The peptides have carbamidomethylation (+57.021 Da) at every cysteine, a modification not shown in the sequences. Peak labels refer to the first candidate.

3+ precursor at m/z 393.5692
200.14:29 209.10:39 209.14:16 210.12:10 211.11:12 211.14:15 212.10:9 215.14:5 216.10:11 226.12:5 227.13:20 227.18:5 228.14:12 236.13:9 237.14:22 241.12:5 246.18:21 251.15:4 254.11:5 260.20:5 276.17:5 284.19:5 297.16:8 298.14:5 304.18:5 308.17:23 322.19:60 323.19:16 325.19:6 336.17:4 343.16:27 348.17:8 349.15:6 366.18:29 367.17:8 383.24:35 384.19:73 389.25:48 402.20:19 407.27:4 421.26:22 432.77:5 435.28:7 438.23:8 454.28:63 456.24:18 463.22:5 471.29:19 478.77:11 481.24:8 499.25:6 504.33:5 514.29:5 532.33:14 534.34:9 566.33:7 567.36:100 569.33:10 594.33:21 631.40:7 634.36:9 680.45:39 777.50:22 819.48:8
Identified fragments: 246.18: y2, 383.24: y3, 454.28: y4, 567.36: y5, 284.19: y5(2+), 680.45: y6, 777.50: y7, 389.25: y7(2+), 432.77: y8(2+), 228.14: b2, 402.20: b4, 499.25: b5, 210.12: b2-H2O, 211.11: b2-NH3, 297.16: b3-H2O, 298.14: b3-NH3, 384.19: b4-H2O, 481.24: b5-H2O, 594.33: b6-H2O, 200.14: a2, 209.10: internal AH, 209.14: internal HV-CO, 211.14: internal PL, 227.18: internal LL, 237.14: internal HV, 308.17: internal AHV, 322.19: internal LAH, 421.26: internal LAHV, 435.28: internal LLAH, 532.33: internal PLLAH, 631.40: internal PLLAHV
Hits:
1) QVSSPLLAHVK: almost certain, 99%
PTMs: none | Elemental formula: C53H91N15O15 | Calculated mass: 1177.6819 Da | Precursor error: +3.3 ppm | Matched intensity: 71% | Bond coverage: 8 of 10 | Protein's organism: Galleria mellonella | Precursor neutral mass: 1177.686 Da

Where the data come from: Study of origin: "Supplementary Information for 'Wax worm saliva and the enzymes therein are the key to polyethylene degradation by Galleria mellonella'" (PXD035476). In terms of species, the sample is from Galleria mellonella. Sample details: material: saliva; time: larva; medium: beeswax. Proteolysis: trypsin. The measurements were made on Q Exactive HF.